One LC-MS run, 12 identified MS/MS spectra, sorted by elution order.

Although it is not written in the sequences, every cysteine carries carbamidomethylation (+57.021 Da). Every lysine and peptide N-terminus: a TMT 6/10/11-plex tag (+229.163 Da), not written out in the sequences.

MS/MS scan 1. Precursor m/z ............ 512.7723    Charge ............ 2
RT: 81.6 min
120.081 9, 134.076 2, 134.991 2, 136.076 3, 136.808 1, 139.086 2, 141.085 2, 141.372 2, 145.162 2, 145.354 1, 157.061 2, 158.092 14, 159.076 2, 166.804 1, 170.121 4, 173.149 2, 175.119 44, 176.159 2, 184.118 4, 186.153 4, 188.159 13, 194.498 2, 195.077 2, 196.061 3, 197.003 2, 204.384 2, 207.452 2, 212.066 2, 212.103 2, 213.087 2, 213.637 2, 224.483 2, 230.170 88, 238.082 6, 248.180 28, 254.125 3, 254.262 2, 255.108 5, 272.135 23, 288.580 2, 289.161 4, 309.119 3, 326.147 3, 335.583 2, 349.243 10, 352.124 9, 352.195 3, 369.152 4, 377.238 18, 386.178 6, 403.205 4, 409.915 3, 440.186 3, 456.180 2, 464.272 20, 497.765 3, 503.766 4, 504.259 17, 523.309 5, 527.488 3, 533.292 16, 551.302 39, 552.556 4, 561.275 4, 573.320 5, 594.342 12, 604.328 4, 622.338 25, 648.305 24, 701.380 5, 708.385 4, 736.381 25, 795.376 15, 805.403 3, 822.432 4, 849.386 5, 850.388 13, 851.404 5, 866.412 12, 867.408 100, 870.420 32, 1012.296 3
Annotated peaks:
175.119 → y1 +R
289.161 → y2 +N
403.205 → y3 +N
561.275 → y5 +AS
648.305 → y6 +S
377.238 → b1 +F
464.272 → b2 +S
622.338 → b4 +AS
736.381 → b5 +N
158.092 → y1-NH3
272.135 → y2-NH3
386.178 → y3-NH3
604.328 → b4-H2O
349.243 → a1
594.342 → a4
708.385 → a5
503.766 → precursor-H2O²⁺
504.259 → precursor-NH3²⁺
120.081 → immonium F
230.170 → cleaved tag
Proposed peptide: FSASNNR
Conf.: good
Matched intensity: 46%

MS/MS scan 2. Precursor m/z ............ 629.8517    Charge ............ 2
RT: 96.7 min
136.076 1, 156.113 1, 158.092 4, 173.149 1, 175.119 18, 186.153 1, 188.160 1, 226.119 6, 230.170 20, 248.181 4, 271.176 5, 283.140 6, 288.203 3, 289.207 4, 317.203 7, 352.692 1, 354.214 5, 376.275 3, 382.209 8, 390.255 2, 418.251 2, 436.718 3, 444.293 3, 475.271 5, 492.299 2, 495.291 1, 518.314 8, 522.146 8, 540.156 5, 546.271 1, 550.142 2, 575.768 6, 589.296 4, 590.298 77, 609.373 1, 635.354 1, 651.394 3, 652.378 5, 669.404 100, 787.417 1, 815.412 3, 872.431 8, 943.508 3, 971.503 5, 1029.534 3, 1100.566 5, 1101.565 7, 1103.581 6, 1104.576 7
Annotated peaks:
175.119 → y1 +R
288.203 → y2 +I
444.293 → y4 +GV
669.404 → y6 +PQ
317.203 → b1 +S
418.251 → b2 +T
475.271 → b3 +G
590.298 → b4 +D
815.412 → b6 +PQ
872.431 → b7 +G
971.503 → b8 +V
158.092 → y1-NH3
271.176 → y2-NH3
652.378 → y6-NH3
289.207 → a1
390.255 → a2
787.417 → a6
943.508 → a8
226.119 → int. PQ
283.140 → int. PQG
382.209 → int. PQGV
495.291 → int. PQGVI
230.170 → cleaved tag
Proposed peptide: STGDPQGVIR
Conf.: firm
Matched intensity: 77%

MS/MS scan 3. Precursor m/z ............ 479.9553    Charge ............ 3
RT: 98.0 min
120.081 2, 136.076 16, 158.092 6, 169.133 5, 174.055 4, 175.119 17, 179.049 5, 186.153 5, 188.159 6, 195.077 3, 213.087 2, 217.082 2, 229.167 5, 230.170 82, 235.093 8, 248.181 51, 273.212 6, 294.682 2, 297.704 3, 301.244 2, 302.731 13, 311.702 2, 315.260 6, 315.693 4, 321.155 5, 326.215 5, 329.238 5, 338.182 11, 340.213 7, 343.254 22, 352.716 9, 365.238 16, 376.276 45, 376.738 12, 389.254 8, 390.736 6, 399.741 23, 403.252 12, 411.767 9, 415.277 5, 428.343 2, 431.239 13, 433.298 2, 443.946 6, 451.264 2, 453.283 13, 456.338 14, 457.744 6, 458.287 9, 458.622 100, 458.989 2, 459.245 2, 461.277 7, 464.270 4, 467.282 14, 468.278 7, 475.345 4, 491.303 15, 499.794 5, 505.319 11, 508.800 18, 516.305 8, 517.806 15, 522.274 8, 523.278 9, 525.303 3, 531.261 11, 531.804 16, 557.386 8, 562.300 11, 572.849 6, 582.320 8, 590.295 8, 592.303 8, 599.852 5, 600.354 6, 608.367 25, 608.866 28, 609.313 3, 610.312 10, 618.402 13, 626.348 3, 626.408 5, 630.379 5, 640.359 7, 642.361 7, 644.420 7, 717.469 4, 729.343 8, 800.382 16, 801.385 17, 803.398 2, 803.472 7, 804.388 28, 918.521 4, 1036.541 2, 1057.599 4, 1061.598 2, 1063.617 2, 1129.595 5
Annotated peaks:
376.276 → y1 +K
491.303 → y2 +D
343.254 → b1 +L
456.338 → b2 +I
557.386 → b3 +T
644.420 → b4 +S
630.379 → y3-NH3
315.693 → y3-NH3²⁺
918.521 → y6-CH4SO
626.408 → b4-H2O
523.278 → b7-NH3²⁺
315.260 → a1
428.343 → a2
458.622 → precursor-CH4SO³⁺
230.170 → cleaved tag
Proposed peptide: LITSM[Oxidation]RDK
Conf.: good
Matched intensity: 31%

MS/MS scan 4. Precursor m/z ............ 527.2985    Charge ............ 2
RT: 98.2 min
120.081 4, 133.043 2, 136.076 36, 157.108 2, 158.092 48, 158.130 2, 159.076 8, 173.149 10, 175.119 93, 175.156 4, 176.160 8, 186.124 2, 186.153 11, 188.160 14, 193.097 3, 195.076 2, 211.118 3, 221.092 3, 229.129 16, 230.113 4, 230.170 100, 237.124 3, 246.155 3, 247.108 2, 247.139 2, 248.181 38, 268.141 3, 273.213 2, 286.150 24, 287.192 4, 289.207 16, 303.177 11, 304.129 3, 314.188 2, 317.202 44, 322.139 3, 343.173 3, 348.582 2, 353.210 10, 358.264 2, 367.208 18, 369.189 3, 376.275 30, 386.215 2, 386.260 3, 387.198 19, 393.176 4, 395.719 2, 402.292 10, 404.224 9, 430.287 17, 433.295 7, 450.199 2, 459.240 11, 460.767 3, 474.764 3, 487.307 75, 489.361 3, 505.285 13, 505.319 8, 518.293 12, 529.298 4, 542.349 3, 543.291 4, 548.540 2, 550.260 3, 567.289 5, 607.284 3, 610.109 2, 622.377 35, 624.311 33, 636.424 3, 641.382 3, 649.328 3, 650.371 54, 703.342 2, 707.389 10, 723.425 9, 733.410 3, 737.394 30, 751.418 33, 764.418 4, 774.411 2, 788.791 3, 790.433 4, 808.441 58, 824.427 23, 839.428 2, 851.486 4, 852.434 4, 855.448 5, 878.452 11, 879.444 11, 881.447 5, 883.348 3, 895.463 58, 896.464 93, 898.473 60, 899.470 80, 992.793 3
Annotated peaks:
175.119 → y1 +R
246.155 → y2 +A
303.177 → y3 +G
404.224 → y4 +T
567.289 → y5 +Y
624.311 → y6 +G
737.394 → y7 +L
317.202 → b1 +S
430.287 → b2 +L
487.307 → b3 +G
650.371 → b4 +Y
751.418 → b5 +T
808.441 → b6 +G
157.108 → y1-H2O
158.092 → y1-NH3
229.129 → y2-NH3
286.150 → y3-NH3
386.215 → y4-H2O
387.198 → y4-NH3
550.260 → y5-NH3
607.284 → y6-NH3
733.410 → b5-H2O
790.433 → b6-H2O
289.207 → a1
402.292 → a2
622.377 → a4
723.425 → a5
518.293 → precursor-H2O²⁺
159.076 → int. TG
193.097 → int. GY-CO
221.092 → int. GY
230.113 → int. TGA
304.129 → int. GYT-H2O
322.139 → int. GYT
393.176 → int. YTGA
136.076 → immonium Y
230.170 → cleaved tag
Proposed peptide: SLGYTGAR
Conf.: firm
Matched intensity: 56%

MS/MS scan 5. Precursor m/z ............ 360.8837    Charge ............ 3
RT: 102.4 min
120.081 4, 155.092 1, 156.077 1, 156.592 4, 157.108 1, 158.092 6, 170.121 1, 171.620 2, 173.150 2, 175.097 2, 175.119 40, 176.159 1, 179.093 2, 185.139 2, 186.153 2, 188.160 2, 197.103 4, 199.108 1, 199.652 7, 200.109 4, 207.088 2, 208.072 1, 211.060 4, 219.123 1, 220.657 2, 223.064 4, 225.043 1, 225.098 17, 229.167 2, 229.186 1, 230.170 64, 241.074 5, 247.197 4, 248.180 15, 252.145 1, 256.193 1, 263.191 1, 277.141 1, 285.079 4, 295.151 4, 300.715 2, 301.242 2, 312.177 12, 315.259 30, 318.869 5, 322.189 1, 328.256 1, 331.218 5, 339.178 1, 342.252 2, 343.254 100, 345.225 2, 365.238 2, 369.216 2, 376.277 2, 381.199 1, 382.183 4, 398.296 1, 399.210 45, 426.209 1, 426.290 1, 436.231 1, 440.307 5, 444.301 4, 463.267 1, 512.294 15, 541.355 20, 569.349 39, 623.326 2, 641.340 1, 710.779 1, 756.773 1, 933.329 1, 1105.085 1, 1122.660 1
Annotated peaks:
175.119 → y1 +R
312.177 → y2 +H
156.592 → y2²⁺
399.210 → y3 +S
200.109 → y3²⁺
512.294 → y4 +I
641.340 → y5 +E
343.254 → b1 +L
440.307 → b2 +P
569.349 → b3 +E
157.108 → y1-H2O
158.092 → y1-NH3
295.151 → y2-NH3
381.199 → y3-H2O
382.183 → y3-NH3
623.326 → y5-H2O
315.259 → a1
541.355 → a3
197.103 → int. SH-CO
207.088 → int. SH-H2O
225.098 → int. SH
230.170 → cleaved tag
Proposed peptide: LPEISHR
Conf.: firm
Matched intensity: 77%

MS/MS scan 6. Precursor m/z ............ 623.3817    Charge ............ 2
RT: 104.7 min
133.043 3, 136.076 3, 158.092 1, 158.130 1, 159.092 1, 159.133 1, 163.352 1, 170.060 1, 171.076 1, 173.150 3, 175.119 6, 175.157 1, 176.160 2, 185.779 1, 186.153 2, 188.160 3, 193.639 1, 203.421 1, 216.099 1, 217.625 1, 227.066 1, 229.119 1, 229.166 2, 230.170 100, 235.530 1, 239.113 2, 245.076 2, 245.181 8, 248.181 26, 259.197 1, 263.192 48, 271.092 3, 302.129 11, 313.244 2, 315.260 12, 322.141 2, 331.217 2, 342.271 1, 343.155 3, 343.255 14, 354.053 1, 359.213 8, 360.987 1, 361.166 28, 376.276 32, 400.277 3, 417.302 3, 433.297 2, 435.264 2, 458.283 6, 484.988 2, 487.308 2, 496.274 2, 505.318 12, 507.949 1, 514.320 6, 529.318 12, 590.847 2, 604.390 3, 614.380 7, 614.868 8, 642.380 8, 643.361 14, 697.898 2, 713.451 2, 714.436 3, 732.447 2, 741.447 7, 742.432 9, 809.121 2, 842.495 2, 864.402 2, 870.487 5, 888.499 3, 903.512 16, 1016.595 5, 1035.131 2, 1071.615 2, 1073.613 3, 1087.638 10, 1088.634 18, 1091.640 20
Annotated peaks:
376.276 → y1 +K
505.318 → y2 +E
604.390 → y3 +V
732.447 → y4 +Q
903.512 → y6 +GN
343.255 → b1 +I
400.277 → b2 +G
514.320 → b3 +N
642.380 → b4 +Q
741.447 → b5 +V
870.487 → b6 +E
487.308 → y2-H2O
714.436 → y4-H2O
315.260 → a1
713.451 → a5
842.495 → a6
614.380 → precursor-H2O²⁺
614.868 → precursor-NH3²⁺
230.170 → cleaved tag
Proposed peptide: IGNQVEK
Conf.: firm
Matched intensity: 44%

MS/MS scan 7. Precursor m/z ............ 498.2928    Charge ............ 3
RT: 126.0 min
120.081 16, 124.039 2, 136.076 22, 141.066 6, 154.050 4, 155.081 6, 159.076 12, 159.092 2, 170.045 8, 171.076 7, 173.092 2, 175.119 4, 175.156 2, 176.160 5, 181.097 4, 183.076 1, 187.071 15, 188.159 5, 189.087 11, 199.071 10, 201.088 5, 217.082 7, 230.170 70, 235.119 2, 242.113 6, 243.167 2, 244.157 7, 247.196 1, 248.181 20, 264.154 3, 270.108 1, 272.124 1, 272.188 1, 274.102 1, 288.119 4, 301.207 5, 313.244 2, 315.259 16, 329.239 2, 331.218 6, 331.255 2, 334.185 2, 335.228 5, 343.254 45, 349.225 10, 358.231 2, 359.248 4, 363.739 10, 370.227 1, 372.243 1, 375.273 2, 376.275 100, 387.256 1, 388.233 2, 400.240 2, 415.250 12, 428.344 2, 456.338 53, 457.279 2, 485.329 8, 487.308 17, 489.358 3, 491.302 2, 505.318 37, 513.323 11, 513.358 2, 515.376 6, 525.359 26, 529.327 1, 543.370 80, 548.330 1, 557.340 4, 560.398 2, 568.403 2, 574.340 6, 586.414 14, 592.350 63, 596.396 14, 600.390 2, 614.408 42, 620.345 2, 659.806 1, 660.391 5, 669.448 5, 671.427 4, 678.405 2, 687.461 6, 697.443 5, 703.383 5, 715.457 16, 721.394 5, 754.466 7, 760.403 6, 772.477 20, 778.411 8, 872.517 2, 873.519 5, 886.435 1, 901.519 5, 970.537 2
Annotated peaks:
376.275 → y1 +K
505.318 → y2 +E
592.350 → y3 +S
721.394 → y4 +E
778.411 → y5 +G
343.254 → b1 +L
456.338 → b2 +L
543.370 → b3 +S
614.408 → b4 +A
715.457 → b5 +T
772.477 → b6 +G
901.519 → b7 +E
359.248 → y1-NH3
487.308 → y2-H2O
244.157 → y2-H2O²⁺
574.340 → y3-H2O
703.383 → y4-H2O
760.403 → y5-H2O
525.359 → b3-H2O
596.396 → b4-H2O
697.443 → b5-H2O
754.466 → b6-H2O
970.537 → b8-H2O
315.259 → a1
428.344 → a2
515.376 → a3
586.414 → a4
687.461 → a5
873.519 → a7
141.066 → int. SA-H2O
155.081 → int. AT-H2O
159.076 → int. SA
173.092 → int. AT
187.071 → int. GE
189.087 → int. ES-CO
199.071 → int. ES-H2O
217.082 → int. ES
270.108 → int. TGE-H2O
274.102 → int. GES
288.119 → int. TGE
230.170 → cleaved tag
Proposed peptide: LLSATGESEK
Conf.: firm
Matched intensity: 75%

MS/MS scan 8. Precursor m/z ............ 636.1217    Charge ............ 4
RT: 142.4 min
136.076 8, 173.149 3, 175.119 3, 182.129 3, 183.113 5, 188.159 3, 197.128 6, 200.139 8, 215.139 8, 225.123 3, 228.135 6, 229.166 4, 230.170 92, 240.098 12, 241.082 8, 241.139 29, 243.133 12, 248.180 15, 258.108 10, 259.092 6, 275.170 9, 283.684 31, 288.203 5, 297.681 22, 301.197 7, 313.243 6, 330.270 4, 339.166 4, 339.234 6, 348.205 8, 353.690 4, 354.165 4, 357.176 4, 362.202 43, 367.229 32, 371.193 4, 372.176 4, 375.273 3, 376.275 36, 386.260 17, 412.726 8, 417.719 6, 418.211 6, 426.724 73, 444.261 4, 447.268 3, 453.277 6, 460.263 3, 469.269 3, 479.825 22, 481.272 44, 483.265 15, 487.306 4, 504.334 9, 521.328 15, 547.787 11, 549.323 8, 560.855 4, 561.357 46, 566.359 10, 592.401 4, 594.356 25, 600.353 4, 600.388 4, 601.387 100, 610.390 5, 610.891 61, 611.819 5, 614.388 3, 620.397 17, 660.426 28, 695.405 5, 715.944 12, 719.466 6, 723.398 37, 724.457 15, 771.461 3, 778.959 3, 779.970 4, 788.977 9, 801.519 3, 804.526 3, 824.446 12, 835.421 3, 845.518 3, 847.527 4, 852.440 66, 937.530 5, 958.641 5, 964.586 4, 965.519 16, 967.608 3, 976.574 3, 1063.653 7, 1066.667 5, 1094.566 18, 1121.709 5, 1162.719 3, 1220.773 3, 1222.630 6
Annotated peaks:
376.275 → y1 +K
504.334 → y2 +Q
601.387 → y3 +P
301.197 → y3²⁺
958.641 → y4 +K
479.825 → y4²⁺
1121.709 → y5 +Y
561.357 → y5²⁺
1220.773 → y6 +V
610.891 → y6²⁺
660.426 → y7²⁺ +V
724.457 → y8²⁺ +Q
788.977 → y9²⁺ +E
845.518 → y10²⁺ +L
367.229 → b1 +H
481.272 → b2 +N
241.139 → b2²⁺
594.356 → b3 +L
297.681 → b3²⁺
723.398 → b4 +E
362.202 → b4²⁺
852.440 → b5 +E
426.724 → b5²⁺
965.519 → b6 +L
483.265 → b6²⁺
1094.566 → b7 +E
547.787 → b7²⁺
1222.630 → b8 +Q
611.819 → b8²⁺
487.306 → y2-NH3
715.944 → y8-NH3²⁺
779.970 → y9-H2O²⁺
353.690 → b4-NH3²⁺
835.421 → b5-NH3
417.719 → b5-H2O²⁺
418.211 → b5-NH3²⁺
339.234 → a1
453.277 → a2
566.359 → a3
695.405 → a4
824.446 → a5
937.530 → a6
200.139 → int. NL-CO
215.139 → int. LE-CO
225.123 → int. LE-H2O
228.135 → int. NL
240.098 → int. EQ-H2O
241.082 → int. EE-H2O
243.133 → int. LE
258.108 → int. EQ
259.092 → int. EE
339.166 → int. NLE-H2O
354.165 → int. LEE-H2O
357.176 → int. NLE
371.193 → int. LEQ
372.176 → int. LEE
521.328 → int. YK
620.397 → int. VYK
719.466 → int. VVYK
136.076 → immonium Y
230.170 → cleaved tag
Proposed peptide: HNLEELEQVVYKPQK
Conf.: firm
Matched intensity: 84%

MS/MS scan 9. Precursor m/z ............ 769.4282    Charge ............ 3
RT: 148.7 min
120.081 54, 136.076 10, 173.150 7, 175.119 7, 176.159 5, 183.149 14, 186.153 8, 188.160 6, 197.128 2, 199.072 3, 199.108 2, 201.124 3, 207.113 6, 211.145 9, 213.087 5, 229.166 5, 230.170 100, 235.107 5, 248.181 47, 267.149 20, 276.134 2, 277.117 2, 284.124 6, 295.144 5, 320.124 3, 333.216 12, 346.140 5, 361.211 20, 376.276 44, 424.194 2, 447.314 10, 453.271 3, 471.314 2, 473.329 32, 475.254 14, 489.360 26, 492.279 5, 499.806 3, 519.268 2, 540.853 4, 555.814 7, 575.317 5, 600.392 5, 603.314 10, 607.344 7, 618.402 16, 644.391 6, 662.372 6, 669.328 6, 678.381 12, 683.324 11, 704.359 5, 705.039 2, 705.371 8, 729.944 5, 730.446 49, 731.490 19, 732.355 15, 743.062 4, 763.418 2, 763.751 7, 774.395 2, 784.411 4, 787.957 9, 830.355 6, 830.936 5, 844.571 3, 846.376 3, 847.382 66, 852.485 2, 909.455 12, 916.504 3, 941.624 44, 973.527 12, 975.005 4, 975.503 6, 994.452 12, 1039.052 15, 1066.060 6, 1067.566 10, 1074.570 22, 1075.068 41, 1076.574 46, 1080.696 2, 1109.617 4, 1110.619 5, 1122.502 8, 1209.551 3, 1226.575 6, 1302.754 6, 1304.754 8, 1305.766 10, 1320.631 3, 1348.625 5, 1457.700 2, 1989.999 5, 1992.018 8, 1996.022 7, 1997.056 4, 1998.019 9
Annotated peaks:
376.276 → y1 +K
489.360 → y2 +L
618.402 → y3 +E
731.490 → y4 +L
844.571 → y5 +I
941.624 → y6 +P
471.314 → y6²⁺
730.446 → y10²⁺
787.957 → y11²⁺ +D
852.485 → y12²⁺ +E
916.504 → y13²⁺ +Q
973.527 → y14²⁺ +N
361.211 → b1 +M
475.254 → b2 +N
603.314 → b3 +Q
732.355 → b4 +E
847.382 → b5 +D
994.452 → b6 +F
1122.502 → b7 +Q
1209.551 → b8 +S
683.324 → b9²⁺ +R
909.455 → b13²⁺
600.392 → y3-H2O
1080.696 → y7-NH3
540.853 → y7-NH3²⁺
830.355 → b5-NH3
1348.625 → b9-NH3
333.216 → a1
575.317 → a3
704.359 → a4
763.418 → precursor-H2O³⁺
763.751 → precursor-NH3³⁺
183.149 → int. PI-CO
211.145 → int. PI
276.134 → int. FQ
453.271 → int. PILE
519.268 → int. FQSR
120.081 → immonium F
230.170 → cleaved tag
Proposed peptide: MNQEDFQSRPILELK
Conf.: good
Matched intensity: 55%

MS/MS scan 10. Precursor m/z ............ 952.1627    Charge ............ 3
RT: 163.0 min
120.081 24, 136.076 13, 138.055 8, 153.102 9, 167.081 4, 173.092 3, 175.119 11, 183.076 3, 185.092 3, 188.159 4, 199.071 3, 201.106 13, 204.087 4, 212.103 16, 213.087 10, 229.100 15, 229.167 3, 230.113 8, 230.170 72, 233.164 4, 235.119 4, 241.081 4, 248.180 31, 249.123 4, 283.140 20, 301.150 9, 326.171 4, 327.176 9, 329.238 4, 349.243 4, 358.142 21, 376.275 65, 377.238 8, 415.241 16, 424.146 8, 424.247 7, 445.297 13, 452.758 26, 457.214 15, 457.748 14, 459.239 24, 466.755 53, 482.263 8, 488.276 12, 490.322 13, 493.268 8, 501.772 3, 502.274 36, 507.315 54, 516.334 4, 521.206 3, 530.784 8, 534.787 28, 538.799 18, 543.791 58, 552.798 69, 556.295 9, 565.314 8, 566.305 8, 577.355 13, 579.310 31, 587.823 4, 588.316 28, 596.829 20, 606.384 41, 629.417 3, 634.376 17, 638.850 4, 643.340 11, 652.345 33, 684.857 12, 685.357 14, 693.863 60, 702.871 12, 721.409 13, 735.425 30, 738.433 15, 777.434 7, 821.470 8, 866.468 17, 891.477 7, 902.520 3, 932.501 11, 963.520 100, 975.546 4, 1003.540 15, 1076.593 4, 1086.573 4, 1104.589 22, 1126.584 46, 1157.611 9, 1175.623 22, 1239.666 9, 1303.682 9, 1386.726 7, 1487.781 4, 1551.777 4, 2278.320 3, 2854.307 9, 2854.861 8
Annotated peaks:
376.275 → y1 +K
507.315 → y2 +M
606.384 → y3 +V
735.425 → y4 +E
866.468 → y5 +M
963.520 → y6 +P
482.263 → y6²⁺
1126.584 → y7 +Y
1239.666 → y8 +I
1386.726 → y9 +F
1487.781 → y10 +T
377.238 → b1 +F
490.322 → b2 +I
577.355 → b3 +S
634.376 → b4 +G
721.409 → b5 +S
685.357 → y9-NH3²⁺
932.501 → b8-CH4SO
1003.540 → b9-CH4SO
1104.589 → b10-CH4SO
1175.623 → b11-CH4SO
1303.682 → b12-CH4SO
349.243 → a1
212.103 → int. GAT-H2O
230.113 → int. GAT
283.140 → int. TAQ-H2O
301.150 → int. TAQ
358.142 → int. PME
457.214 → int. PMEV
521.206 → int. YPME
120.081 → immonium F
136.076 → immonium Y
230.170 → cleaved tag
Proposed peptide: FISGSM[Oxidation]AGATAQTFIYPMEVMK
Conf.: good
Matched intensity: 46%

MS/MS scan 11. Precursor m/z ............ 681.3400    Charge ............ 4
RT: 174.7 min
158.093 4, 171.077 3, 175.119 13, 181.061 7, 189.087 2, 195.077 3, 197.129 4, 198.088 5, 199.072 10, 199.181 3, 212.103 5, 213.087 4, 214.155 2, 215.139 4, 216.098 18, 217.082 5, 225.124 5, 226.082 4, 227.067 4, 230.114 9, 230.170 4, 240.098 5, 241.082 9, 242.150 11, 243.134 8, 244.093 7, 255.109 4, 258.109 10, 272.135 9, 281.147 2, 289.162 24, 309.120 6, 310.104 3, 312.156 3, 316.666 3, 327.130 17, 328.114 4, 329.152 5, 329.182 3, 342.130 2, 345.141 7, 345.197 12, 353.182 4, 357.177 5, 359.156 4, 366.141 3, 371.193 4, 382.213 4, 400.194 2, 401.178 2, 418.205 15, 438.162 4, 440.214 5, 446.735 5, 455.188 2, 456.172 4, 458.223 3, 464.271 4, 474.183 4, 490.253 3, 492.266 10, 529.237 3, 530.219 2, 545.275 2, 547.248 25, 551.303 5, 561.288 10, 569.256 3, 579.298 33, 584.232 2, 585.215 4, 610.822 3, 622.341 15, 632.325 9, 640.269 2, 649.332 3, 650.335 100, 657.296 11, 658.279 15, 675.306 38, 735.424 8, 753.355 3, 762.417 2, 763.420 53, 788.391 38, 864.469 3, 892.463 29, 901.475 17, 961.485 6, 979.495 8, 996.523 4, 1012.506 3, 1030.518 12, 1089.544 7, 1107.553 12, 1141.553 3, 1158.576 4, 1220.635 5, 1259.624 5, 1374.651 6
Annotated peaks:
175.119 → y1 +R
289.162 → y2 +N
418.205 → y3 +E
547.248 → y4 +E
675.306 → y5 +Q
788.391 → y6 +L
901.475 → y7 +L
1030.518 → y8 +E
1158.576 → y9 +Q
1259.624 → y10 +T
1374.651 → y11 +D
345.197 → b1 +D
492.266 → b2 +F
579.298 → b3 +S
650.335 → b4 +A
763.420 → b5 +L
892.463 → b6 +E
979.495 → b7 +S
1107.553 → b8 +Q
1220.635 → b9 +L
158.093 → y1-NH3
272.135 → y2-NH3
400.194 → y3-H2O
401.178 → y3-NH3
529.237 → y4-H2O
530.219 → y4-NH3
657.296 → y5-H2O
658.279 → y5-NH3
329.152 → y5-H2O²⁺
1012.506 → y8-H2O
1141.553 → y9-NH3
561.288 → b3-H2O
632.325 → b4-H2O
961.485 → b7-H2O
1089.544 → b8-H2O
464.271 → a2
551.303 → a3
622.341 → a4
735.424 → a5
864.469 → a6
189.087 → int. ES-CO
198.088 → int. SQ-H2O
199.072 → int. ES-H2O
212.103 → int. TQ-H2O
214.155 → int. QL-CO
215.139 → int. LE-CO
216.098 → int. SQ
217.082 → int. ES
225.124 → int. LE-H2O
230.114 → int. TQ
240.098 → int. QE-H2O
242.150 → int. QL
243.134 → int. LE
244.093 → int. QD
258.109 → int. QE
327.130 → int. ESQ-H2O
329.182 → int. SQL
345.141 → int. ESQ
353.182 → int. QEL-H2O
357.177 → int. LQD
359.156 → int. TQE
371.193 → int. QEL
458.223 → int. LESQ
474.183 → int. DTQE
230.170 → cleaved tag
Proposed peptide: DFSALESQLQDTQELLQEENR
Conf.: firm
Matched intensity: 86%

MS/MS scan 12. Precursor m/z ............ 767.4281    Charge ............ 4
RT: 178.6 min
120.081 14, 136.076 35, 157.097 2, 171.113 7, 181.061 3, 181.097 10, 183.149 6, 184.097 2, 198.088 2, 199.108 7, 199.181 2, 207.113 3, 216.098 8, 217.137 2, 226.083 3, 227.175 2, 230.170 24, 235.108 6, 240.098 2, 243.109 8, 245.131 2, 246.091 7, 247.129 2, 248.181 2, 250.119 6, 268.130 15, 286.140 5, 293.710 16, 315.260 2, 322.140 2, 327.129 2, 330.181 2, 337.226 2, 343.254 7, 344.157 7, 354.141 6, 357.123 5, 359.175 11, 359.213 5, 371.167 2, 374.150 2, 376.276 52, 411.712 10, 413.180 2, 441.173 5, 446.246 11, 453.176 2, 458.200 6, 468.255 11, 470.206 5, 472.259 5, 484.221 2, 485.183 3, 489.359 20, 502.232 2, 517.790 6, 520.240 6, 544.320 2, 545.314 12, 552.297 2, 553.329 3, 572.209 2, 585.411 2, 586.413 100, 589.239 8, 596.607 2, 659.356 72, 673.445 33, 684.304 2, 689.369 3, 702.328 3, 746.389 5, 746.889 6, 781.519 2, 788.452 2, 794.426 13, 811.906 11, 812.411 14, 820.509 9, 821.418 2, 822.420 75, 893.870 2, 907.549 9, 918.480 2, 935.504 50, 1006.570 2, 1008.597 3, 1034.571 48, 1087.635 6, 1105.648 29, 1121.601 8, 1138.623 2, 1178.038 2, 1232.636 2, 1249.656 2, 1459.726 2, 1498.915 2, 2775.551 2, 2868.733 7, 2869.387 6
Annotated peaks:
376.276 → y1 +K
489.359 → y2 +L
586.413 → y3 +P
293.710 → y3²⁺
673.445 → y4 +S
337.226 → y4²⁺
820.509 → y5 +F
907.549 → y6 +S
1008.597 → y7 +T
1105.648 → y8 +P
553.329 → y8²⁺
359.213 → b1 +E
446.246 → b2 +S
545.314 → b3 +V
659.356 → b4 +N
822.420 → b5 +Y
935.504 → b6 +L
1034.571 → b7 +V
1121.601 → b8 +S
1249.656 → b9 +Q
1087.635 → y8-H2O
544.320 → y8-H2O²⁺
918.480 → b6-NH3
1232.636 → b9-NH3
794.426 → a5
171.113 → int. PT-CO
181.097 → int. PT-H2O
198.088 → int. SQ-H2O
199.108 → int. PT
199.181 → int. LL-CO
207.113 → int. SF-CO
216.098 → int. SQ
217.137 → int. ML-CO
227.175 → int. LL
235.108 → int. SF
243.109 → int. QN
245.131 → int. ML
246.091 → int. NM
268.130 → int. PTS-H2O
286.140 → int. PTS
322.140 → int. SFS
344.157 → int. SQQ
359.175 → int. NML
371.167 → int. QQN
374.150 → int. QNM
458.200 → int. SQQN
472.259 → int. NMLL
520.240 → int. PTSFS
120.081 → immonium F
136.076 → immonium Y
230.170 → cleaved tag
Proposed peptide: ESVNYLVSQQNMLLIPTSFSPLK
Conf.: firm
Matched intensity: 81%

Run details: Sample source (organism): Homo sapiens. Cryo-pulverized tissue lysed in 8 M urea, reduced, alkylated, LysC/trypsin digested, TMT 10-plex labelled, high-pH reversed-phase fractionated (24 fractions), nanoLC C18 50 cm, 180 min gradient, Q Exactive DDA HCD. The sample: material: lung tissue; clinical group: never-smoker lung adenocarcinoma without EGFR or ALK alteration; extract: tryptic peptides, high-pH reversed-phase fraction, global proteome; fraction: 22. Peptides were produced with trypsin as the protease. Spectra from Q Exactive, fragmentation method HCD.